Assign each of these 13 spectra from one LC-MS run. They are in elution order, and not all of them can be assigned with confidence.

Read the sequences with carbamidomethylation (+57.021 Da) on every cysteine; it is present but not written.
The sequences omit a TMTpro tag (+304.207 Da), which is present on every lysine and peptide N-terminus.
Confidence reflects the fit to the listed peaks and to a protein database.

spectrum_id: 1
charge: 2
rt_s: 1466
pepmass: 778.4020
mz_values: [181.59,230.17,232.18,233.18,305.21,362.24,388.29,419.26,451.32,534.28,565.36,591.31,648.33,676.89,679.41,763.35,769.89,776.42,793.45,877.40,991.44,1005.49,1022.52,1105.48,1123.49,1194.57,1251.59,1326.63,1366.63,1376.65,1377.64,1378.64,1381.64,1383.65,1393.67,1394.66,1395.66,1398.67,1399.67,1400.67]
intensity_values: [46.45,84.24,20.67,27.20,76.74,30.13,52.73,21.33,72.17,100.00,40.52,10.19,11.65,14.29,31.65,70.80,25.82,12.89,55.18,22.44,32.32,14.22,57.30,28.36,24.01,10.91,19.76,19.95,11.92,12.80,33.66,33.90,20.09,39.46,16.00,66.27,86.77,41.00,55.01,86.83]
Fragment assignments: 451.32 = y1 +K, 565.36 = y2 +N, 679.41 = y3 +N, 793.45 = y4 +N, 1022.52 = y7 +GGD, 1194.57 = y9 +GD, 362.24 = b1 +G, 419.26 = b2 +G, 534.28 = b3 +D, 591.31 = b4 +G, 648.33 = b5 +G, 763.35 = b6 +D, 877.40 = b7 +N, 991.44 = b8 +N, 1105.48 = b9 +N, 776.42 = y4-NH3, 1005.49 = y7-NH3, 769.89 = prec-NH3 2+, 305.21 = cleaved tag
Proposed sequence: GGDGGDNNNK, very strong
Mass error: +0.7 ppm

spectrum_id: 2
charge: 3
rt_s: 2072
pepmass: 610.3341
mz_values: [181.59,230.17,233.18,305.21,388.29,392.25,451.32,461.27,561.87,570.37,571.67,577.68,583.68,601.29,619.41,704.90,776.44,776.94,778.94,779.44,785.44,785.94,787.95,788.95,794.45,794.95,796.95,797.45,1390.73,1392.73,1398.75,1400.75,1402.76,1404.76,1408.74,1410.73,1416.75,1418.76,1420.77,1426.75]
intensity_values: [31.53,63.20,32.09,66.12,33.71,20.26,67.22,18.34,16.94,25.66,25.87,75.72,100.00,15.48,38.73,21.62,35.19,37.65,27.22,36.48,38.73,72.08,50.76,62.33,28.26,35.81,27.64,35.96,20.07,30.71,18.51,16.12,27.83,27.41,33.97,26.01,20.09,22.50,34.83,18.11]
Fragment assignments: 451.32 = y1 +K, 392.25 = b1 +S, 461.27 = b2-H3PO4, 577.68 = prec-H3PO4 3+, 305.21 = cleaved tag
Proposed sequence: SS(+79.97)EEEKK, strong
Mass error: +0.2 ppm

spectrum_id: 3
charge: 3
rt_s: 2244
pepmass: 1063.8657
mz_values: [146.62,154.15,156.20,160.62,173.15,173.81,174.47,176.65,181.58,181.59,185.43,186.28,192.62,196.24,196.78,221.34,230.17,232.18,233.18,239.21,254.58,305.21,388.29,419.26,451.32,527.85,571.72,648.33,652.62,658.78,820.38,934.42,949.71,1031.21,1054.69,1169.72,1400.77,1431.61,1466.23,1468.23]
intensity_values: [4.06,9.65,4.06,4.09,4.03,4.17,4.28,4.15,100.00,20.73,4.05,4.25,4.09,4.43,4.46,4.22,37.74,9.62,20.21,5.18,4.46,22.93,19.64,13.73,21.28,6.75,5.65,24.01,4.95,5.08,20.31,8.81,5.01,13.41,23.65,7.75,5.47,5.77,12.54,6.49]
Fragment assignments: 451.32 = y1 +K, 1054.69 = y4 +GNK, 527.85 = y4 2+, 1169.72 = y5 +D, 419.26 = b1 +N, 648.33 = b3 +ND, 820.38 = b5 +GD, 934.42 = b6 +N, 1031.21 = prec-H3PO4 3+, 305.21 = cleaved tag
Proposed sequence: NNDGDNKS(+79.97)QEDDDGNKK, strong
Mass error: +0.7 ppm

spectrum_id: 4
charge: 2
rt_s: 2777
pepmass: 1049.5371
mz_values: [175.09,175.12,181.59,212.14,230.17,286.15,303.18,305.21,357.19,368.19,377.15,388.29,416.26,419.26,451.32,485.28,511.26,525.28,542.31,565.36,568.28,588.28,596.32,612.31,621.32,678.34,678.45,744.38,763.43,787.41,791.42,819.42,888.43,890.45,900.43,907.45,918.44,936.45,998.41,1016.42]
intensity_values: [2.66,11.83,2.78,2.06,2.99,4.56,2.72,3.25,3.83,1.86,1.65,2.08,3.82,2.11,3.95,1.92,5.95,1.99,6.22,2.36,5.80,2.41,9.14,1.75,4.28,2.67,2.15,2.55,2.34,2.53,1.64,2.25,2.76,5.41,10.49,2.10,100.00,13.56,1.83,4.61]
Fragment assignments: 451.32 = y1 +K, 565.36 = y2 +N, 678.45 = y3 +L, 419.26 = b1 +N, 621.32 = b3 +SD, 678.34 = b4 +G, 791.42 = b5 +I, 888.43 = b6-NH3, 763.43 = a5, 305.21 = cleaved tag
Proposed sequence: NSDGINNNGDDLNK, strong
Mass error: +0.6 ppm

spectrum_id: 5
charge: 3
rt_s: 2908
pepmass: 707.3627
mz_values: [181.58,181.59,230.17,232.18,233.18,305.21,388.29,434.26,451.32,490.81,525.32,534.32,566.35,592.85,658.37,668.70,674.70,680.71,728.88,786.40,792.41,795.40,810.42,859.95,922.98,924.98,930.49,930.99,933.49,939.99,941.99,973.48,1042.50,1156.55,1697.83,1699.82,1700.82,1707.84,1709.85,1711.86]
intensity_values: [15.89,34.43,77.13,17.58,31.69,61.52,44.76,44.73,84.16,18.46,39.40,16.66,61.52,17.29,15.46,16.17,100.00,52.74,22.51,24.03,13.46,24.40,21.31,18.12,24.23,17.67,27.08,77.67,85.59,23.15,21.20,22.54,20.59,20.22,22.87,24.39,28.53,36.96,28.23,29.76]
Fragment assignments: 451.32 = y1 +K, 566.35 = y2 +D, 810.42 = y4 +ED, 973.48 = y5 +Y, 434.26 = b1 +E, 490.81 = b3 2+ +KN, 792.41 = y4-H2O, 1042.50 = y6-H3PO4, 1156.55 = y7-H3PO4, 525.32 = b4-H3PO4 2+, 728.88 = b7-H3PO4 2+, 786.40 = b8-H3PO4 2+, 674.70 = prec-H3PO4 3+, 305.21 = cleaved tag
Proposed sequence: EKNS(+79.97)YEDDK, very strong
Mass error: +0.3 ppm

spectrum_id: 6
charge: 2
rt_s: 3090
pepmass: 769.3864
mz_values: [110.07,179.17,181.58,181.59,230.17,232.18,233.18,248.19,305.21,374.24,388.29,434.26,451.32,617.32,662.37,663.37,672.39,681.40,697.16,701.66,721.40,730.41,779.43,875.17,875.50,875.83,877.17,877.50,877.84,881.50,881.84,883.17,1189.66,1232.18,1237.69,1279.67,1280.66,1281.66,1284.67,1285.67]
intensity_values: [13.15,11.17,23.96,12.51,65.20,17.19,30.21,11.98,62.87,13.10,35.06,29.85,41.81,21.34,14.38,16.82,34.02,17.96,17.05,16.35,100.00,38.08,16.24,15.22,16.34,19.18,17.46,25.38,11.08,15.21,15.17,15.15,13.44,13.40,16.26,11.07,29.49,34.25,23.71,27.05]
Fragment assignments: 451.32 = y1 +K, 434.26 = b1 +E, 662.37 = b3 +ID, 305.21 = cleaved tag
Proposed sequence: EIDES(+79.97)EK, weak; or EVEEES(+79.97)K, weak
More than one peptide fits the precursor and some of the fragments.

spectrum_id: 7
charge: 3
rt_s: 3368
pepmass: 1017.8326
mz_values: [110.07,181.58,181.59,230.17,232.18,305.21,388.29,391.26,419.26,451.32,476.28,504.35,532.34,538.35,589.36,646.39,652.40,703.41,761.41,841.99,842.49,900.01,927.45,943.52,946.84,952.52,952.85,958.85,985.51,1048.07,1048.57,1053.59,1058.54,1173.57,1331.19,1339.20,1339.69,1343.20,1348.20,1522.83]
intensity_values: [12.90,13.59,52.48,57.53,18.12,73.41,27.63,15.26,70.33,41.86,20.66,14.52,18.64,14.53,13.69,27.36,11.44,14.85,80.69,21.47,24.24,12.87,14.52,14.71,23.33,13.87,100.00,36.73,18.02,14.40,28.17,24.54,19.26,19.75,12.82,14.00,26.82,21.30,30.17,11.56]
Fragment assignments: 451.32 = y1 +K, 1053.59 = y6, 419.26 = b1 +N, 532.34 = b2 +L, 646.39 = b3 +N, 761.41 = b4 +D, 841.99 = y9-H3PO4 2+, 943.52 = b6-H3PO4, 1058.54 = b7-H3PO4, 1173.57 = b8-H3PO4, 391.26 = a1, 504.35 = a2, 305.21 = cleaved tag, 842.49 = y9-H3PO4 2+ M+1
Proposed sequence: NLNDIS(+79.97)DDNKT(+79.97)STREEK, strong; or NLNDIS(+79.97)DDNKTS(+79.97)TREEK, very weak; or NLNDIS(+79.97)DDNKTST(+79.97)REEK, very weak
Localization is not certain.
Mass error: -0.7 ppm

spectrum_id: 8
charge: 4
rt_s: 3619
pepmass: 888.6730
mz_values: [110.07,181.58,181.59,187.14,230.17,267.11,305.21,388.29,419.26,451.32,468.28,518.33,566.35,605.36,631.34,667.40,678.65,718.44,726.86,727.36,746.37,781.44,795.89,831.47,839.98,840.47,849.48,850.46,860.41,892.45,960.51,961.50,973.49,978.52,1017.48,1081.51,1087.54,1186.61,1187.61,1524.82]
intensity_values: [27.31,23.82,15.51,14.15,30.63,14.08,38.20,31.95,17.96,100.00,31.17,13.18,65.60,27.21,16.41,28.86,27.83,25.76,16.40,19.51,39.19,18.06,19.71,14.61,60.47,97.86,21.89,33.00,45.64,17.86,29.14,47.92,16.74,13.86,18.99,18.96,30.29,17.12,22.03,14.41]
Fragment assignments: 451.32 = y1 +K, 566.35 = y2 +D, 667.40 = y3 +T, 781.44 = y4 +N, 468.28 = b1 +Y, 631.34 = b2 +Y, 746.37 = b3 +D, 860.41 = b4 +N, 973.49 = b5 +L, 1087.54 = b6 +N, 1186.61 = b7 +V, 726.86 = b9 2+ +HE, 850.46 = y5-H3PO4, 978.52 = y6-H3PO4, 267.11 = int(HE), 110.07 = H immonium, 305.21 = cleaved tag, 727.36 = b9 2+ M+1, 1187.61 = b7 M+1
Proposed sequence: YYDNLNVHEHTNNNQTTLQS(+79.97)NTDK, strong
Mass error: +0.5 ppm

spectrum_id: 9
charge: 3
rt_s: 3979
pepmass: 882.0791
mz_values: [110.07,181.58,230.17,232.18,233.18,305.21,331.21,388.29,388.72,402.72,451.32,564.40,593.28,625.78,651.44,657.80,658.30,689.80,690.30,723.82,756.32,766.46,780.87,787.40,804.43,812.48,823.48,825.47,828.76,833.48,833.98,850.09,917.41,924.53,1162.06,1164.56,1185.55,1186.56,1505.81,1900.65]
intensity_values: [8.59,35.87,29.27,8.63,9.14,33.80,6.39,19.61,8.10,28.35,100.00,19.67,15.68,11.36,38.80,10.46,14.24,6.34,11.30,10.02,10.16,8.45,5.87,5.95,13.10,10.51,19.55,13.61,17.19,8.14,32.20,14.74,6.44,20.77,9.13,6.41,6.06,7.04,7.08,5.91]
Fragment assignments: 451.32 = y1 +K, 564.40 = y2 +I, 651.44 = y3 +S, 766.46 = y4 +D, 823.48 = y5 +G, 924.53 = y6 +T, 804.43 = b4, 402.72 = b4 2+, 787.40 = b4-NH3, 689.80 = b9-H3PO4 2+, 305.21 = cleaved tag
Proposed sequence: NRNDM(+15.99)S(+79.97)NDEMLTGDSIK, strong; or NRNDMS(+79.97)NDEM(+15.99)LTGDSIK, very weak
Localization is not certain.
Mass error: -0.5 ppm

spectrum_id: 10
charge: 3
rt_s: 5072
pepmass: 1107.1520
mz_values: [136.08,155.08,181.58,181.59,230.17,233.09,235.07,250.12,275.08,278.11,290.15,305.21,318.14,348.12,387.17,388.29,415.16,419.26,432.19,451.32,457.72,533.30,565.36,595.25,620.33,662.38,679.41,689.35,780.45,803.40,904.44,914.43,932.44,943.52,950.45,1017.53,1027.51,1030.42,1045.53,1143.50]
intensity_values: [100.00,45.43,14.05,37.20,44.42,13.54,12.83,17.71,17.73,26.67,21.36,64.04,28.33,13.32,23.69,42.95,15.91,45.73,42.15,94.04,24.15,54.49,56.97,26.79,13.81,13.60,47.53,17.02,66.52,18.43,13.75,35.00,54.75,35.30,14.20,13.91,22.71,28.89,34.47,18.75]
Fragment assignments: 451.32 = y1 +K, 565.36 = y2 +N, 679.41 = y3 +N, 780.45 = y4 +T, 943.52 = y5 +Y, 419.26 = b1 +N, 533.30 = b2 +N, 620.33 = b3 +S, 1030.42 = b6 +S(+79.97)NE, 1143.50 = b7 +I, 662.38 = y3-NH3, 689.35 = b4-H3PO4, 803.40 = b5-H3PO4, 932.44 = b6-H3PO4, 1045.53 = b7-H3PO4, 155.08 = int(PG), 250.12 = int(YN-CO), 275.08 = int(CN), 278.11 = int(YN), 318.14 = int(PGY), 432.19 = int(NPGY), 595.25 = int(PGYNY), 136.08 = Y immonium, 305.21 = cleaved tag
Proposed sequence: NNSS(+79.97)NEIYSDCNPGYNYYTNNK, strong
Mass error: -2.4 ppm

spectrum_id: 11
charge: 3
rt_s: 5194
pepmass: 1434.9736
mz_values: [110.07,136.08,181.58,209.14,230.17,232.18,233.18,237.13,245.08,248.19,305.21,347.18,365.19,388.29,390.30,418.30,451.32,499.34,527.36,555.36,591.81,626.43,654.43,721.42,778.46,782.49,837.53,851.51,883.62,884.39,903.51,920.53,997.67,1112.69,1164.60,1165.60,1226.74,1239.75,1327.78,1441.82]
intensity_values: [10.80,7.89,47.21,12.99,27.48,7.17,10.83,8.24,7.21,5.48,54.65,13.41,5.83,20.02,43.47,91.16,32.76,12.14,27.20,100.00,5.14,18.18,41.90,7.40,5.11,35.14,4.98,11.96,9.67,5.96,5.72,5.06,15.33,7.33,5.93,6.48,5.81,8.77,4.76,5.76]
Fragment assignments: 451.32 = y1 +K, 883.62 = y2 +K, 997.67 = y3 +N, 499.34 = y3 2+, 1112.69 = y4 +D, 1226.74 = y5 +N, 1327.78 = y6 +T, 1441.82 = y7 +N, 721.42 = y7 2+, 418.30 = b1 +I, 555.36 = b2 +H, 654.43 = b3 +V, 782.49 = b4 +Q, 851.51 = b5-H2O, 591.81 = b8-H3PO4 2+, 390.30 = a1, 527.36 = a2, 626.43 = a3, 209.14 = int(HV-CO), 237.13 = int(HV), 245.08 = int(ED), 365.19 = int(HVQ), 110.07 = H immonium, 136.08 = Y immonium, 305.21 = cleaved tag
Proposed sequence: IHVQSS(+79.97)EDENEDDEEYDS(+79.97)YINTNDNKK, very weak; or IHVQS(+79.97)SEDENEDDEEYDS(+79.97)YINTNDNKK, very weak; or IHVQSS(+79.97)EDENEDDEEY(+79.97)DSYINTNDNKK, very weak; or IHVQS(+79.97)SEDENEDDEEY(+79.97)DSYINTNDNKK, very weak
Localization is not certain.

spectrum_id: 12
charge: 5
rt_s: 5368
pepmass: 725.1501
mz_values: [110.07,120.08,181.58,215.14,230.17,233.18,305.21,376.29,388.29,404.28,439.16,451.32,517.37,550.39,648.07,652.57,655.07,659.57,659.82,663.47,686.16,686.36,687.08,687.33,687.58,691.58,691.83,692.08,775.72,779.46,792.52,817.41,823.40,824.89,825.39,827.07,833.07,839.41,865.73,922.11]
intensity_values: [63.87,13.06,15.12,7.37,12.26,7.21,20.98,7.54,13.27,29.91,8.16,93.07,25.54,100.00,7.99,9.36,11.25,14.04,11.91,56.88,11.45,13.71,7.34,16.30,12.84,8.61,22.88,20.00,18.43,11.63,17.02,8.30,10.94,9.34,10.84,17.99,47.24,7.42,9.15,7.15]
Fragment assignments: 451.32 = y1 +K, 550.39 = y2 +V, 663.47 = y3 +I, 792.52 = y4 +E, 404.28 = b1 +V, 517.37 = b2 +L, 779.46 = b4 +FD, 376.29 = a1, 439.16 = int(GDHE), 110.07 = H immonium, 120.08 = F immonium, 305.21 = cleaved tag
Proposed sequence: VLFDS(+79.97)S(+79.97)SEREDDEKDGDHEIVK, weak; or VLFDS(+79.97)SS(+79.97)EREDDEKDGDHEIVK, very weak; or VLFDSS(+79.97)S(+79.97)EREDDEKDGDHEIVK, very weak
Localization is not certain.

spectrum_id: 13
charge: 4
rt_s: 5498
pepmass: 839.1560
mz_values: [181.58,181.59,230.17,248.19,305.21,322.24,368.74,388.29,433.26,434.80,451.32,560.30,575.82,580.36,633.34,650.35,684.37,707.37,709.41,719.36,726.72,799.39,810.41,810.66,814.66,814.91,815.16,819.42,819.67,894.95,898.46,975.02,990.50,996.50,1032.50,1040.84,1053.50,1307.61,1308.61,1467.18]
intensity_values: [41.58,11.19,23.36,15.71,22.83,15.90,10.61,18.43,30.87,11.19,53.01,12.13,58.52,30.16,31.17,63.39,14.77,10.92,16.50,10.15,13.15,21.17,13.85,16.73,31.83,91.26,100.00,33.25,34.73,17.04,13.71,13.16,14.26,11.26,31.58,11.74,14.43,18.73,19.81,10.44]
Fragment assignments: 451.32 = y1 +K, 580.36 = y2 +E, 368.74 = y3 2+ +R, 433.26 = y4 2+ +E, 575.82 = y7 2+ +GVE, 633.34 = y8 2+ +D, 719.36 = y10 2+ +GD, 975.02 = y14 2+, 650.35 = y14 3+, 560.30 = b3-H3PO4, 707.37 = b4-H3PO4, 1307.61 = b9-H3PO4, 1053.50 = b16-H3PO4 2+, 814.66 = prec-H3PO4 4+, 305.21 = cleaved tag, 814.91 = prec-H3PO4 4+ M+1, 815.16 = prec-H3PO4 4+ M+2, 1308.61 = b9-H3PO4 M+1
Proposed sequence: EGS(+79.97)FNEEIDIRELGDDGVEEREK, strong
Mass error: -0.2 ppm

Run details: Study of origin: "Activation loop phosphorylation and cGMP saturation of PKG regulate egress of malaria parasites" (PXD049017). Species sampled: Plasmodium falciparum 3D7. The sample: strain: 3D7; material: schizonts; treatment: compound 2 for 2 h then washout for 15 min; extract: phosphopeptides (SMOAC TiO2 and Fe-NTA), high pH reversed-phase fraction; tmt mix: PKG-GFP control, pkg T695A and pkg T695E lines (rapamycin treated), 3 biological x 2 technical replicates; fraction: 4. Protease used: trypsin. The mass spectrometer used was Orbitrap Eclipse, with HCD as the fragmentation method.